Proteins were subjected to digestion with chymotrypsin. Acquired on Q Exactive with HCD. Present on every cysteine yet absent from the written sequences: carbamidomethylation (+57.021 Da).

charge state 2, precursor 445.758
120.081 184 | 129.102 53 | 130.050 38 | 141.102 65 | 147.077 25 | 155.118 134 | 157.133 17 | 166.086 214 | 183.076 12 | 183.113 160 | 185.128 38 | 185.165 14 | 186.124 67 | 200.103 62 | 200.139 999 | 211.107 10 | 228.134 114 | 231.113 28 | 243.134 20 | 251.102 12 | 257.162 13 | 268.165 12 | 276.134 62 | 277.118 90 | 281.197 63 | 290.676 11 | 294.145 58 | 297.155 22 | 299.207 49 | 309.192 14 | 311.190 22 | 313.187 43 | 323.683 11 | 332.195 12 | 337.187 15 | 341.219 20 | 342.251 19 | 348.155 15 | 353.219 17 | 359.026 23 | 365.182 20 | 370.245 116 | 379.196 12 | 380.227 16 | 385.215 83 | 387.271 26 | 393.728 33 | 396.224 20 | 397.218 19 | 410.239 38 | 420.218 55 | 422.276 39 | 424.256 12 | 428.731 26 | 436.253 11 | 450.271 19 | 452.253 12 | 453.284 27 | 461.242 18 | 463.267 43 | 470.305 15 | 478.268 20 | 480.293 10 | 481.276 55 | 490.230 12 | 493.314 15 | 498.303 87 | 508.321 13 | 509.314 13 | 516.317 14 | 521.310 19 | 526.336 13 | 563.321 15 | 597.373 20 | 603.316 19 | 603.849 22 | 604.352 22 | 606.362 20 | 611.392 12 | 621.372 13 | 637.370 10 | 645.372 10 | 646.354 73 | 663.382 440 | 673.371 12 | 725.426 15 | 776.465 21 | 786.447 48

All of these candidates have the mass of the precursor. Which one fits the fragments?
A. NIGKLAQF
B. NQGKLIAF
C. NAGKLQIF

Option A, NIGKLAQF. A count of matched b and y ions gives 12 for A, 3 for B and 4 for C.

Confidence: 99%
Marked peaks: imm F 120.081, int(LA-CO) 157.133, y1 166.086, int(LA) 185.128, int(GK) 186.124, int(AQ) 200.103, a2 200.139, b2-NH3 211.107, b2 228.134, a3 257.162, y2-H2O 276.134, y2-NH3 277.118, b6-NH3++ 290.676, y2 294.145, int(IGK) 299.207, int(LAQ) 313.187, y6-NH3++ 323.683, y6++ 332.195, y3-NH3 348.155, y3 365.182, int(GKLA) 370.245, y7-NH3++ 380.227, b4-NH3 396.224, y4-NH3 461.242, y4 478.268, b5-H2O 508.321, b5 526.336, b6 597.373, y5 606.362, y6-NH3 646.354, y6 663.382, b7 725.426, y7 776.465